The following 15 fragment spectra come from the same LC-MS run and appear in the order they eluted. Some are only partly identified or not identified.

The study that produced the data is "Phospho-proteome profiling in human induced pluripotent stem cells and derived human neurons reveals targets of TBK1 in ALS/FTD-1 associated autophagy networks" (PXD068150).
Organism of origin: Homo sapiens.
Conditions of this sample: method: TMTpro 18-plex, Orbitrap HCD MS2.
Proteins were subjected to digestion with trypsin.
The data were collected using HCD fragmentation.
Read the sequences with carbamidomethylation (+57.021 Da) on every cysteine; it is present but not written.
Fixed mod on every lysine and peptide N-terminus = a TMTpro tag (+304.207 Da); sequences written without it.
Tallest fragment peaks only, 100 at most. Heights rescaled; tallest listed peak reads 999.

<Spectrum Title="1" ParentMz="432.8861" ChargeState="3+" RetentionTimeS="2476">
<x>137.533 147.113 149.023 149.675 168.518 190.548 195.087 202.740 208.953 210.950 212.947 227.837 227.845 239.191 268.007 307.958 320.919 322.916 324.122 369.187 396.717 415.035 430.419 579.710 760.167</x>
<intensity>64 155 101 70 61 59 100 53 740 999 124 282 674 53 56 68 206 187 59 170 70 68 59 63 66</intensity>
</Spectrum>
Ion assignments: no ion series assigned
Possible peptides: none found

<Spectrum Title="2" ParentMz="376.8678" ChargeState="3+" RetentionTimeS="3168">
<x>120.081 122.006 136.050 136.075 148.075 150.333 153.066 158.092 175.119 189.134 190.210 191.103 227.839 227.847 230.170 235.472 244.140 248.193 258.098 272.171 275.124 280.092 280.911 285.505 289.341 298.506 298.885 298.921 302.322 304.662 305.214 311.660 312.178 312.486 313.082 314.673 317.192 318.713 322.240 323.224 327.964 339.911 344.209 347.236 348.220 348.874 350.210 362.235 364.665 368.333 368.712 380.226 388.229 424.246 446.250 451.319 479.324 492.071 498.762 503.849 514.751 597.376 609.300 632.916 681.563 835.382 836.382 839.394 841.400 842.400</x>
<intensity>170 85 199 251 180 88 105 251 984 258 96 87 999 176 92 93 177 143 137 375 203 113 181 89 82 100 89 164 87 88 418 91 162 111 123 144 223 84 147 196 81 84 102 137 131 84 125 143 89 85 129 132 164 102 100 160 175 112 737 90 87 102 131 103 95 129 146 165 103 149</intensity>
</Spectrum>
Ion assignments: no ion series assigned
Possible peptides: unidentified

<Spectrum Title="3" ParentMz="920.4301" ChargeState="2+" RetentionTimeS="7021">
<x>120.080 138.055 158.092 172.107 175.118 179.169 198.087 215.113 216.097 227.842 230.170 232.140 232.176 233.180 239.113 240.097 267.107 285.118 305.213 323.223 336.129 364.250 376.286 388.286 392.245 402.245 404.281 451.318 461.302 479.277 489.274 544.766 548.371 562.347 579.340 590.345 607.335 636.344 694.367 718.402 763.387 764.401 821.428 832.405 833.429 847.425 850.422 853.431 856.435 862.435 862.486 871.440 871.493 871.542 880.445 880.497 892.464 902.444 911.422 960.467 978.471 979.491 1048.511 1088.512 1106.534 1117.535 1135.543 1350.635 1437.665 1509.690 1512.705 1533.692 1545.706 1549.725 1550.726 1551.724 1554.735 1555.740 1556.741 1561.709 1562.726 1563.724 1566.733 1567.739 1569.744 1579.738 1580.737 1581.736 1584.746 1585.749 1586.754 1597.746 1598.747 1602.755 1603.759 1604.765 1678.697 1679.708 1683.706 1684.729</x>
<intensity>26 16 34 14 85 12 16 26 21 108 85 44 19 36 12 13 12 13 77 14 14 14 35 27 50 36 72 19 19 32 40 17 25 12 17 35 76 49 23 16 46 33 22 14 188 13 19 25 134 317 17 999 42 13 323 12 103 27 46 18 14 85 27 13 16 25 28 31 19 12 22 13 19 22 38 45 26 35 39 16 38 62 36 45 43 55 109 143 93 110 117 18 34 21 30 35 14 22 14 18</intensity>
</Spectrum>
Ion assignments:
- Imm-F, 120.08
- y1-NH3, 158.09
- y1, 175.12
- y2-NH3, 215.11
- y2, 232.14
- intact tag, 305.21
- a1, 364.25
- b1, 392.25
- y4, 402.25
- b2, 479.28
- y5, 489.27
- a3, 579.34
- b3, 607.34
- y6, 636.34
- b4, 694.37
- b5-H3PO4, 763.39
- y7, 764.40
- b6-H3PO4, 850.42
- prec-H3PO4++, 871.44
- y8, 892.46
- prec-H2O++, 911.42
- b7-H3PO4, 978.47
- y9, 979.49
- y10-H3PO4, 1048.51
- b8-H3PO4, 1106.53
- y11-H3PO4, 1135.54
- y13-H3PO4, 1350.64
Possible peptides:
1. SSQSS(ph)SQQFSGIGR - 0.95
Calculated mass: 1838.8485 Da

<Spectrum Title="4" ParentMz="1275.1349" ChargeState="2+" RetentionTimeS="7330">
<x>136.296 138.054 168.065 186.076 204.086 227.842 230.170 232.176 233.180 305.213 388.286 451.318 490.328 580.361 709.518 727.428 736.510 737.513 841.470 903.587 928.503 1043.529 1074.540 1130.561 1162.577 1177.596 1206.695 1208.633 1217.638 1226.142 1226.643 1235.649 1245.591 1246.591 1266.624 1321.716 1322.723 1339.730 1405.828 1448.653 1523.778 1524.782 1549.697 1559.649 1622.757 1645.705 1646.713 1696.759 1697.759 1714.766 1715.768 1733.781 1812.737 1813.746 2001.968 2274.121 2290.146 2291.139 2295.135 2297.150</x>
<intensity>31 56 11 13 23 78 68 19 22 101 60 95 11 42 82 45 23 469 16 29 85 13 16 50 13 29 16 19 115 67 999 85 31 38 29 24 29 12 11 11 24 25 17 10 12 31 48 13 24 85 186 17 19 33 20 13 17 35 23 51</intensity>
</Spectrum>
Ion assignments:
- intact tag, 305.21
- y1, 451.32
- y2, 580.36
- a1, 709.52
- y3, 727.43
- b1, 737.51
- y4, 841.47
- b3-H3PO4, 903.59
- y5, 928.50
- y6, 1043.53
- y7, 1130.56
- b6-H3PO4, 1206.70
- prec-H3PO4++, 1226.14
- y8, 1245.59
- y8 isotope, 1246.59
- prec-NH3++, 1266.62
- b7-H3PO4, 1321.72
- b7-H3PO4 isotope, 1322.72
- b9-H3PO4, 1523.78
- b9-H3PO4 isotope, 1524.78
- y13-H3PO4, 1714.77
- y13, 1812.74
- y13 isotope, 1813.75
Possible peptides:
1. KPS(ph)TSDDSDSNFEK - 0.45
2. KPSTS(ph)DDSDSNFEK - 0.35
3. KPST(ph)SDDSDSNFEK - 0.20
Localization is not certain.

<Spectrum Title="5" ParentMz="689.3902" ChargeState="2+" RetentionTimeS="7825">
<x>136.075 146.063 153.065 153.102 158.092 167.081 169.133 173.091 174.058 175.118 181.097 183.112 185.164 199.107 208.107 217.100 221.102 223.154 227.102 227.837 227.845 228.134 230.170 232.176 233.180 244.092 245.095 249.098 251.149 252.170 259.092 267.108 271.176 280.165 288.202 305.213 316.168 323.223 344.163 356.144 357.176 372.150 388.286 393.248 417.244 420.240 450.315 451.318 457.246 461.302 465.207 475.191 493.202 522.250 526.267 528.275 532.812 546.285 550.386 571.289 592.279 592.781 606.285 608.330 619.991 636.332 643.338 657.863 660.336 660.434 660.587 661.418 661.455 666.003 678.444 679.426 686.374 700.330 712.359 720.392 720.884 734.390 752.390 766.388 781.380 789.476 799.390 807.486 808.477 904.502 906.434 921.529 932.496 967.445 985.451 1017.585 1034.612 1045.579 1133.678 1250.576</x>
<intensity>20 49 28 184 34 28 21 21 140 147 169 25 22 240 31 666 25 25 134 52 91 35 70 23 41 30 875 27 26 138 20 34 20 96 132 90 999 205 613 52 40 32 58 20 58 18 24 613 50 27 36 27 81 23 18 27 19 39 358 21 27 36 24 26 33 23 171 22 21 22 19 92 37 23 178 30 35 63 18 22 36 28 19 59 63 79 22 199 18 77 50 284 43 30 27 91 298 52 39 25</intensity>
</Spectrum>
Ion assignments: no ion series assigned
Possible peptides: none found

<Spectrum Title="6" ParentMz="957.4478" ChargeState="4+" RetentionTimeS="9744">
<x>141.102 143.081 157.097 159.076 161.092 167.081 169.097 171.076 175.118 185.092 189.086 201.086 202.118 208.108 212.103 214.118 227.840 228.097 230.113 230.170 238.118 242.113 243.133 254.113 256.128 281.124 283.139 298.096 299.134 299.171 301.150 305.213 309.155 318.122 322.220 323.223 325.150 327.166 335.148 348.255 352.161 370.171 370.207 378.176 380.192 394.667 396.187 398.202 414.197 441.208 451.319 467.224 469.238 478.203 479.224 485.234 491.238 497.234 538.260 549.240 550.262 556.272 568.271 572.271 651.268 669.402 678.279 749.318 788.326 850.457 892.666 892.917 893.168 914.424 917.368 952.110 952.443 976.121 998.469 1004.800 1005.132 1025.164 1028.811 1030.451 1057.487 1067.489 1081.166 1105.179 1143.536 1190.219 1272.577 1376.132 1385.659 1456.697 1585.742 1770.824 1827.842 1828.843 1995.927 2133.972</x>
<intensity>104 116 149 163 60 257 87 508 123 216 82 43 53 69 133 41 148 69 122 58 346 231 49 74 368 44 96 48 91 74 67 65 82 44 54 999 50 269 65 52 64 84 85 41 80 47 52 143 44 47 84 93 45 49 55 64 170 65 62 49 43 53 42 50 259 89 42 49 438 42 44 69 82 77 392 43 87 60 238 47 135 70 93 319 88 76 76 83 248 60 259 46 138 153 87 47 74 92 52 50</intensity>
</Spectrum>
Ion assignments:
- y1, 175.12
- internal-AAS-H2O, 212.10
- internal-AAA, 214.12
- internal-AAS, 230.11
- internal-SPA-H2O, 238.12
- internal-SPA, 256.13
- internal-PAGG, 283.14
- internal-AAAS, 301.15
- intact tag, 305.21
- y2-NH3, 318.12
- y2, 335.15
- internal-LEH, 380.19
- y6++, 394.67
- y4, 491.24
- y9++, 572.27
- y5, 651.27
- y6, 788.33
- y17++, 914.42
- y7, 917.37
- b7-H2O, 952.44
- y19++, 998.47
- y8, 1030.45
- y9, 1143.54
- y10, 1272.58
- y11, 1385.66
- y12, 1456.70
- y13, 1585.74
- y16, 1770.82
- y17, 1827.84
- y17 isotope, 1828.84
- y19, 1995.93
Possible peptides:
1. STAPS(ph)AAASASASAAASSPAGGGAEALELLEHCGVCR - 0.35
2. ST(ph)APSAAASASASAAASSPAGGGAEALELLEHCGVCR - 0.25
3. S(ph)TAPSAAASASASAAASSPAGGGAEALELLEHCGVCR - 0.15
Localization is not certain.

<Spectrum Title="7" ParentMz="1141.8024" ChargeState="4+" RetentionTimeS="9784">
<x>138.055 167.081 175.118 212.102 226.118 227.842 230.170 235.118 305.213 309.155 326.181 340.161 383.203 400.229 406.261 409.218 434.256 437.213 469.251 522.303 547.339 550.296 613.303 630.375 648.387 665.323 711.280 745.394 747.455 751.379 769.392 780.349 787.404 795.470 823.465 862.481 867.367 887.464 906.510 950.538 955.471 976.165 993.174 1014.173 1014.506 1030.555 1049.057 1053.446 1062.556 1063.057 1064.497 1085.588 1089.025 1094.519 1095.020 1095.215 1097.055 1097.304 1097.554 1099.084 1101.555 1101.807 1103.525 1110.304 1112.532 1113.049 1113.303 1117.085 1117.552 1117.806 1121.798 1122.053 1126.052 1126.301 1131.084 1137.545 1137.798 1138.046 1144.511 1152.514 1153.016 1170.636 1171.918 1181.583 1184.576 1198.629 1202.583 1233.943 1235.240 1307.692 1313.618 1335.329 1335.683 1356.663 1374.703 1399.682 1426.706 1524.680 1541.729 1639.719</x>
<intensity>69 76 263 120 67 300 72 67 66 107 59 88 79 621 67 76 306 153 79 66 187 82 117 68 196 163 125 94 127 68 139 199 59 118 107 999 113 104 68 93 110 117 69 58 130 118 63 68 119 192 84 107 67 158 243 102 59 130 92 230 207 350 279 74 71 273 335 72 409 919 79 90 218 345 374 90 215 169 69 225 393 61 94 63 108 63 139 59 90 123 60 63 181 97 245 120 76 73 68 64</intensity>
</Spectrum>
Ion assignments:
- y1, 175.12
- intact tag, 305.21
- internal-PPN, 309.16
- internal-PNQ, 340.16
- y3-NH3, 383.20
- y3, 400.23
- a1, 406.26
- b1, 434.26
- internal-PPNQ, 437.21
- y4-H3PO4, 469.25
- b2, 547.34
- internal-PPNQI, 550.30
- y6-H3PO4, 613.30
- b3-H2O, 630.38
- b3, 648.39
- internal-PPNQID, 665.32
- y6, 711.28
- b4, 747.46
- y8-H3PO4, 769.39
- b5, 862.48
- y8, 867.37
- y9-H3PO4, 955.47
- b25+++, 1014.17
- b25+++ isotope, 1014.51
- y9, 1053.45
- b17++, 1062.56
- b17++ isotope, 1063.06
- y20-H3PO4++, 1103.53
- b18++, 1131.08
- prec-NH3++++, 1137.55
- prec-NH3++++ isotope, 1137.80
- prec-NH3++++ 2nd isotope, 1138.05
- y20++, 1152.51
- y20++ isotope, 1153.02
- y11-H3PO4, 1184.58
- y12-H3PO4, 1313.62
- b11, 1374.70
- y13-H3PO4, 1426.71
- y13, 1524.68
- y14-H3PO4, 1541.73
- y14, 1639.72
Possible peptides:
1. ELTVDPTAAGDVRPIM(ox)HHPPNQIDDLETQWGVGSS(ph)PQR - 0.90
Calculated mass: 4563.1814 Da

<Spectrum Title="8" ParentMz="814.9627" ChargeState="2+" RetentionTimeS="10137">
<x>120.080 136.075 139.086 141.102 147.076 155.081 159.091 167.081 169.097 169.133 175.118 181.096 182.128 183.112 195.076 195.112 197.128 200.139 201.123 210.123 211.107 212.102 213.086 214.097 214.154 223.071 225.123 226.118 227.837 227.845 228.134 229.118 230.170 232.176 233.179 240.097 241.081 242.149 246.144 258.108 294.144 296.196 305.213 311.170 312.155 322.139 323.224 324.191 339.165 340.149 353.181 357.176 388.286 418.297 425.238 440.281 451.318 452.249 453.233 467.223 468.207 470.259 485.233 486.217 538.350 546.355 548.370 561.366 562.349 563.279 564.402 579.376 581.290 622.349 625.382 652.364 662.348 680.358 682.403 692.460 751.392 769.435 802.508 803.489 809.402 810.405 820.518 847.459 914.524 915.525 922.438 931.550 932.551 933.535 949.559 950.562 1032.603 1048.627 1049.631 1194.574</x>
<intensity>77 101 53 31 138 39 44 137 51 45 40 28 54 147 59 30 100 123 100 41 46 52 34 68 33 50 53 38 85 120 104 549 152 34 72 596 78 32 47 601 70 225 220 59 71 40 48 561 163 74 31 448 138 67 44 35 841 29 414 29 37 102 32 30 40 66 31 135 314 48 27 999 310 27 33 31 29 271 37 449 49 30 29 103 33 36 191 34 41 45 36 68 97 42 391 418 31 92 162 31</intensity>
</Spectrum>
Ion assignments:
- internal-AAV, 242.15
- internal-DAA, 258.11
- intact tag, 305.21
- internal-DAAV, 357.18
- y1, 451.32
- b1, 452.25
- y2-H2O, 561.37
- y2-NH3, 562.35
- b2-H2O, 563.28
- y2, 579.38
- b2, 581.29
- y5-NH3, 803.49
- b4, 809.40
- y5, 820.52
- y7, 1048.63
Possible peptides:
1. M(ox)ELDAAVQK - 0.45

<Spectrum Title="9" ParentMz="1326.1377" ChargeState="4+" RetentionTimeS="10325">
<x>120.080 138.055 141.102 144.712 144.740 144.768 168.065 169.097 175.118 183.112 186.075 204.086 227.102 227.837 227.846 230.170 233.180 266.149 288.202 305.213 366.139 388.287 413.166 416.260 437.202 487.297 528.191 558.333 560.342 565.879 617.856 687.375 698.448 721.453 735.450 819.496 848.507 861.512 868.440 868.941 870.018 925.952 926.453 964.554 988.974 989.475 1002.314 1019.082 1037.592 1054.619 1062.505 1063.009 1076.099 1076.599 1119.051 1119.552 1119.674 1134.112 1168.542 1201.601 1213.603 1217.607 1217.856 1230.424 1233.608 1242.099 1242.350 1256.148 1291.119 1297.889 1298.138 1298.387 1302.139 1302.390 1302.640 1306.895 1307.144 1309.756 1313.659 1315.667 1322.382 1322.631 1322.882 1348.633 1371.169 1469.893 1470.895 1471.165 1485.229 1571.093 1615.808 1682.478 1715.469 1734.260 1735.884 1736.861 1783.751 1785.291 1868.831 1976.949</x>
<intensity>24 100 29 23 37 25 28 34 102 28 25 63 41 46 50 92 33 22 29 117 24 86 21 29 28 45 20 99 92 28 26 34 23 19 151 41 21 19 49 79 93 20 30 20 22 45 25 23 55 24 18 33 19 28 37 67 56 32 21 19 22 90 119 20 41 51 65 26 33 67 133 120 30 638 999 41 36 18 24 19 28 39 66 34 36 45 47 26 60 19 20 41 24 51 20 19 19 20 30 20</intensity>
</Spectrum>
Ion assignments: no ion series assigned
Possible peptides: no reliable match

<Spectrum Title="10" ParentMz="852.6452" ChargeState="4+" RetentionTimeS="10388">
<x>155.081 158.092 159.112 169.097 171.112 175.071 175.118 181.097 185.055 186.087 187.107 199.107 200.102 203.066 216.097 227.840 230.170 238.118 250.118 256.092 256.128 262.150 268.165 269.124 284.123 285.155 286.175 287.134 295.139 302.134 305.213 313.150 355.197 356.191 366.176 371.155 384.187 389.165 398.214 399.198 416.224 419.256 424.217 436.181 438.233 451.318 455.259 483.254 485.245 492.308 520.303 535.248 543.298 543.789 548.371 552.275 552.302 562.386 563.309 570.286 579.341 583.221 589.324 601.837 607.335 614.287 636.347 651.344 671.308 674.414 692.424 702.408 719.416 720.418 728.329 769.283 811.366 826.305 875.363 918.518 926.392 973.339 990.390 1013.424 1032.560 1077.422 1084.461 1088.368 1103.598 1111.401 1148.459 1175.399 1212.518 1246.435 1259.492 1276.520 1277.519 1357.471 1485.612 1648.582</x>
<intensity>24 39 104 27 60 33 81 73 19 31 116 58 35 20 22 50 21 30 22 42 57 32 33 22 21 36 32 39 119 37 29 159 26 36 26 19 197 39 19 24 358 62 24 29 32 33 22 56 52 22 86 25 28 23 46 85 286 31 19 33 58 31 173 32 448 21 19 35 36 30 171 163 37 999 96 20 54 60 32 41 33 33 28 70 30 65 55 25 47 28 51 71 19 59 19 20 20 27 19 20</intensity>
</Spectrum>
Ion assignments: no ion series assigned
Possible peptides: unknown

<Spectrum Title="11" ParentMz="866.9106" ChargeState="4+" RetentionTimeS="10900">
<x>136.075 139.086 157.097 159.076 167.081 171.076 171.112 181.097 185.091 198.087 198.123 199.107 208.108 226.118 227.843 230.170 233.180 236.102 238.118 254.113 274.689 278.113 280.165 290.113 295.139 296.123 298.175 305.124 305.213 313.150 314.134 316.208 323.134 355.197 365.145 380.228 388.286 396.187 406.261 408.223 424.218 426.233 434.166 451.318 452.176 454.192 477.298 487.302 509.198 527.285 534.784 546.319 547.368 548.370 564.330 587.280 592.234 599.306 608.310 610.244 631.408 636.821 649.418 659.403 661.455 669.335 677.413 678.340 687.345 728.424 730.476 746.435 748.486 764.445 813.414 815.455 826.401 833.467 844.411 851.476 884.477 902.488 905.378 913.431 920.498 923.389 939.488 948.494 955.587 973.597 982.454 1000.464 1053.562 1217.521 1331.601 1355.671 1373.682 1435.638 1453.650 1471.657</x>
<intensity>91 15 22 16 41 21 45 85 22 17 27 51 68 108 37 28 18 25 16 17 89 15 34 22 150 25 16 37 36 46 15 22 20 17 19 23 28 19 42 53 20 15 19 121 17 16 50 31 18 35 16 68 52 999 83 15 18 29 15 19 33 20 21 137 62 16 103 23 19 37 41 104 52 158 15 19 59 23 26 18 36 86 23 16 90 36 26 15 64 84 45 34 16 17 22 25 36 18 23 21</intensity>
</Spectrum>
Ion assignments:
- Imm-Y, 136.08
- internal-VG, 157.10
- internal-AS, 159.08
- internal-PS-H2O, 167.08
- internal-PT-CO, 171.11
- internal-PT-H2O, 181.10
- internal-PS, 185.09
- internal-PQ-CO, 198.12
- internal-PT, 199.11
- internal-PQ, 226.12
- y2++, 274.69
- internal-PTV-H2O, 280.17
- internal-PQS-H2O, 295.14
- internal-PSE-H2O, 296.12
- internal-PTV, 298.18
- intact tag, 305.21
- internal-PQS, 313.15
- internal-PSE, 314.13
- internal-PTVG, 355.20
- internal-GSYG, 365.15
- b1, 406.26
- internal-PQSL, 426.23
- y1, 451.32
- b2, 477.30
- y6++, 487.30
- b3-H2O, 546.32
- y2, 548.37
- b3, 564.33
- a4, 649.42
- b4-H2O, 659.40
- y3, 661.46
- b4, 677.41
- y4-H2O, 730.48
- b5-H2O, 746.44
- y4, 748.49
- b5, 764.45
- b6-H2O, 833.47
- b6, 851.48
- b7-H3PO4, 920.50
- y15-H2O++, 939.49
- y15++, 948.49
- y6-H2O, 955.59
- y6, 973.60
- b7-H2O, 1000.46
- b10, 1331.60
- b12-H3PO4, 1471.66
Possible peptides:
1. TASISSS(ph)PSEGT(ph)PTVGSYGCTPQSLPK - 0.70
2. TASISSS(ph)PSEGTPTVGSYGCT(ph)PQSLPK - 0.05
3. TASISSS(ph)PS(ph)EGTPTVGSYGCTPQSLPK - 0.05
4. TASISSS(ph)PSEGTPT(ph)VGSYGCTPQSLPK - 0.05
Localization is not certain.

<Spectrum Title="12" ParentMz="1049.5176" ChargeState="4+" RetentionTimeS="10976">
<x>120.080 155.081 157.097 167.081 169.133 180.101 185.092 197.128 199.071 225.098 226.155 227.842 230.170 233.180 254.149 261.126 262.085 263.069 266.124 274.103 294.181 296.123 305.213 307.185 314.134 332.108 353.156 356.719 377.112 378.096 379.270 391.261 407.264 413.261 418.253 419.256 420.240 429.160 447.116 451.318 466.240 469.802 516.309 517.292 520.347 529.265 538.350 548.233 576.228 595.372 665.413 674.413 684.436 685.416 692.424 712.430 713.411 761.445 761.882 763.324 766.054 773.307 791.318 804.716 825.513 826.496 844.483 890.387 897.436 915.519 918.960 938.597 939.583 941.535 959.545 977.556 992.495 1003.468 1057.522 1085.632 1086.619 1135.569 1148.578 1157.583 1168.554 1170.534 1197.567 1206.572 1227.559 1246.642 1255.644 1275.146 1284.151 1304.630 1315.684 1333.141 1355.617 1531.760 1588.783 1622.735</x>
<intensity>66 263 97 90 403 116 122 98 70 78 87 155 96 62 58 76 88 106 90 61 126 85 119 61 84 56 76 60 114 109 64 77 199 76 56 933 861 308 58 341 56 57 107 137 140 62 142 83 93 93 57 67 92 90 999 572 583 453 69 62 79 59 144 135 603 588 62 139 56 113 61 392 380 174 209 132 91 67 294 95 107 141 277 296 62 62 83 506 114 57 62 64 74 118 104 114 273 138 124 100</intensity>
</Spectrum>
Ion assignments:
- Imm-F, 120.08
- internal-GP, 155.08
- internal-PS-CO, 157.10
- internal-PS-H2O, 167.08
- internal-PV-CO, 169.13
- internal-PS, 185.09
- internal-PV, 197.13
- internal-SH, 225.10
- internal-GPV, 254.15
- internal-IM(ox), 261.13
- internal-M(ox)N, 262.09
- internal-HQ, 266.12
- internal-SEG, 274.10
- internal-PPV, 294.18
- internal-PSE-H2O, 296.12
- intact tag, 305.21
- internal-PSE, 314.13
- internal-DSE, 332.11
- internal-SHQ, 353.16
- internal-M(ox)ND, 377.11
- a1, 391.26
- internal-PPVL, 407.26
- b1, 419.26
- internal-PSED, 429.16
- y1, 451.32
- internal-LSHQ, 466.24
- b2, 516.31
- internal-PPVLI, 520.35
- y7++, 529.27
- y2, 538.35
- internal-PSEDF, 576.23
- y3, 595.37
- y4-H2O, 674.41
- a4, 684.44
- y4, 692.42
- b4, 712.43
- y5-H3PO4, 761.45
- y11++, 761.88
- y20+++, 804.72
- b5, 825.51
- y15++, 918.96
- b6, 938.60
- y7-H3PO4, 959.55
- y16++, 992.50
- y7, 1057.52
- b7, 1085.63
- y20-H3PO4++, 1157.58
- y8-NH3, 1168.55
- y20-H2O++, 1197.57
- y20++, 1206.57
- y22-H3PO4++, 1255.64
- y23-H3PO4++, 1284.15
- y22++, 1304.63
- y23++, 1333.14
Possible peptides:
1. NPPVLIM(ox)NDSEGPVPSEDFSGAVLSHQPTS(ph)PGSK - 0.98
Calculated mass: 4194.0478 Da

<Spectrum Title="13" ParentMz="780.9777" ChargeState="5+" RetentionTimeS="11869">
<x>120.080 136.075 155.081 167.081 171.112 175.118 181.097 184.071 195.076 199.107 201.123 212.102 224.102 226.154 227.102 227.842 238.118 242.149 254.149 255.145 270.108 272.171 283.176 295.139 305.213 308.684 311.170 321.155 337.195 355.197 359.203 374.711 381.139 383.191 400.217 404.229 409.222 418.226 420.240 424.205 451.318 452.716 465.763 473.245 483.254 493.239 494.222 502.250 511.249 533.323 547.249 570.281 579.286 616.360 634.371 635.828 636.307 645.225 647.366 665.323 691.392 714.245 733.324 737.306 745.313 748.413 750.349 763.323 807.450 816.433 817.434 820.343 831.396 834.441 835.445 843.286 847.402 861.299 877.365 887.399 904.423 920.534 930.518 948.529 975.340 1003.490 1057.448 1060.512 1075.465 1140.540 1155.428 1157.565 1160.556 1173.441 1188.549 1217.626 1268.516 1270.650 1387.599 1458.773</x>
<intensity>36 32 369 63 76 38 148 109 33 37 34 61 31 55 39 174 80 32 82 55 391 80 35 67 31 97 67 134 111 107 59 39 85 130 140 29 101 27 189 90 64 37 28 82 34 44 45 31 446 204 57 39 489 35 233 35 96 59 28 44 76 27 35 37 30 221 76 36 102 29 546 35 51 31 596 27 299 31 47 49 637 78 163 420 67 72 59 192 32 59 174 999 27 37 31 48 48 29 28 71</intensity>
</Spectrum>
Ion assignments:
- Imm-Y, 136.08
- internal-PG, 155.08
- internal-PT-CO, 171.11
- y1, 175.12
- internal-PT-H2O, 181.10
- internal-PT, 199.11
- internal-SL, 201.12
- internal-PN, 212.10
- internal-PE, 227.10
- internal-LQ, 242.15
- internal-PGV, 254.15
- y2-NH3, 255.15
- internal-PGD, 270.11
- y2, 272.17
- intact tag, 305.21
- internal-PGVG, 311.17
- internal-GSLP, 355.20
- y3, 359.20
- internal-LPGD, 383.19
- b1, 420.24
- y7++, 424.21
- y8++, 452.72
- y4, 473.25
- y9++, 502.25
- internal-PGDLQ, 511.25
- b2, 533.32
- y11-H2O++, 570.28
- y11++, 579.29
- b3-H2O, 616.36
- b3, 634.37
- y12++, 635.83
- y5, 636.31
- internal-PGPS(ph)PE, 645.23
- b4, 691.39
- y6-NH3, 733.32
- b5, 748.41
- y6, 750.35
- a6, 807.45
- b6-H2O, 817.43
- b6, 835.45
- y7, 847.40
- y8-NH3, 887.40
- y8, 904.42
- a7, 920.53
- b7-H2O, 930.52
- b7, 948.53
- y9, 1003.49
- y10, 1060.51
- y11-NH3, 1140.54
- y11, 1157.57
- b10, 1217.63
- y12, 1270.65
- b12, 1458.77
Possible peptides:
1. DLTGGSLPGDLQPGPS(ph)PESEGGPTLPGVGPNYNSPR - 0.75
2. DLTGGSLPGDLQPGPSPES(ph)EGGPTLPGVGPNYNSPR - 0.20
Localization is not certain.

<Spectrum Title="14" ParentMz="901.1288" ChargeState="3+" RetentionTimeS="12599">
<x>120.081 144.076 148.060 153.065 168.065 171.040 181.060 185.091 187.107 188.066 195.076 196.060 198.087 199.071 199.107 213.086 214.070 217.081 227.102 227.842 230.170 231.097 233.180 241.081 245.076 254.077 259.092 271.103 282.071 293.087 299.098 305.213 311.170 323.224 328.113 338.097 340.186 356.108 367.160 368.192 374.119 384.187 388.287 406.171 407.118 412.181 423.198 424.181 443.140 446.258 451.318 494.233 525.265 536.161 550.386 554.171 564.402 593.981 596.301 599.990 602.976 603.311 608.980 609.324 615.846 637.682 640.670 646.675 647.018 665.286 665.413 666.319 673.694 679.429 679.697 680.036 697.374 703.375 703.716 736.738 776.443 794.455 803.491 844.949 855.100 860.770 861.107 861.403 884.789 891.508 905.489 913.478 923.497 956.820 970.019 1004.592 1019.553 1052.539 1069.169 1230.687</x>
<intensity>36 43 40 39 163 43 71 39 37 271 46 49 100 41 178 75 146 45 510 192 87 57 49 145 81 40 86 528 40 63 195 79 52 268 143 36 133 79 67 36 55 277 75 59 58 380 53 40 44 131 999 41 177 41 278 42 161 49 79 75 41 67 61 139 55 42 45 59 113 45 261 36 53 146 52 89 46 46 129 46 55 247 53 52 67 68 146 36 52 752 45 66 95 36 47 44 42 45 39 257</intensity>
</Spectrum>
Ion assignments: no ion series assigned
Possible peptides: no confident match

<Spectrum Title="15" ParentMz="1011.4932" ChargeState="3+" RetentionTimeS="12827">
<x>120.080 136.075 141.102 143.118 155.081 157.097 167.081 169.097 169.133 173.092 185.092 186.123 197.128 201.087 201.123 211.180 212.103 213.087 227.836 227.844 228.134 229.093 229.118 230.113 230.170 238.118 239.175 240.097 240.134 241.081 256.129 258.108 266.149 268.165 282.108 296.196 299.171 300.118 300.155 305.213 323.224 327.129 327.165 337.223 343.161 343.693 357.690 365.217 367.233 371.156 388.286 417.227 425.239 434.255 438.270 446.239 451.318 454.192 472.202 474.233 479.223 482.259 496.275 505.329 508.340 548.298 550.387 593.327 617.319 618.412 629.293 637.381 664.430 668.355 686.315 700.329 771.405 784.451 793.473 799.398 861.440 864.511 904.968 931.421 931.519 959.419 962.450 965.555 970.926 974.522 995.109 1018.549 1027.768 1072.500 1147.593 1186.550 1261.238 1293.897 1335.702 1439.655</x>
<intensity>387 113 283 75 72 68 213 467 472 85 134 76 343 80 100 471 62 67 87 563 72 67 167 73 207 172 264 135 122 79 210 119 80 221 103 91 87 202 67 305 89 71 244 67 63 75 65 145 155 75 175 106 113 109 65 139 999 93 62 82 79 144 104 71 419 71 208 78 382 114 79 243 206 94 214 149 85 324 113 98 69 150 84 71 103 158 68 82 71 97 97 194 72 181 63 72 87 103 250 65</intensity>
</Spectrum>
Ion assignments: no ion series assigned
Possible peptides: unknown